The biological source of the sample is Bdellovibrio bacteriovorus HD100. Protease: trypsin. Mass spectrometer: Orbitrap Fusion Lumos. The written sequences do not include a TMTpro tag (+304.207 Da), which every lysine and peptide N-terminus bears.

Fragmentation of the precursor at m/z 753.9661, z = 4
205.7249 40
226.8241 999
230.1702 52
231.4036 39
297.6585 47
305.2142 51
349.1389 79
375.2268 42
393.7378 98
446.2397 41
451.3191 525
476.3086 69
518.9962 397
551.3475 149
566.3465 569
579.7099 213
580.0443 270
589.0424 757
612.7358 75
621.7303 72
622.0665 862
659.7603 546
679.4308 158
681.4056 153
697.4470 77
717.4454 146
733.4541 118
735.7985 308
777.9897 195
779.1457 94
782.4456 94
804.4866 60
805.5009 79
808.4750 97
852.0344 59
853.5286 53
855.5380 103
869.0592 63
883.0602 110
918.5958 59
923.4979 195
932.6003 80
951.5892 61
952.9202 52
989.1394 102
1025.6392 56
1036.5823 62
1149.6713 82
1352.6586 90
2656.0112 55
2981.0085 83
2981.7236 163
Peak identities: 622.0665 b9+++, 589.0424 b8+++, 566.3465 y2, 659.7603 b10+++, 451.3191 y1, 518.9962 b6+++, 735.7985 b12+++, 777.9897 b6++, 923.4979 y5, 679.4308 y3, 551.3475 b7+++, 883.0602 b8++, 989.1394 b10++, 808.4750 y4, 1149.6713 y7, 932.6003 b9++, 476.3086 b3++, 1036.5823 y6, 305.2142 cleaved tag
Leading candidate: KVDKGNPLVLLDEIDK
P(correct): 99%
Other candidates: n/a
Modified residues: only the fixed ones | Elemental formula: C112[13C]28H238N24[15N]8O38 | Calculated monoisotopic mass: 3011.8377 Da | Mass error: -0.8 ppm | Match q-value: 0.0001 | Source protein: Lon protease (lon, Q6MH16) | Position in protein: 410-425 | Protein's organism: Bdellovibrio bacteriovorus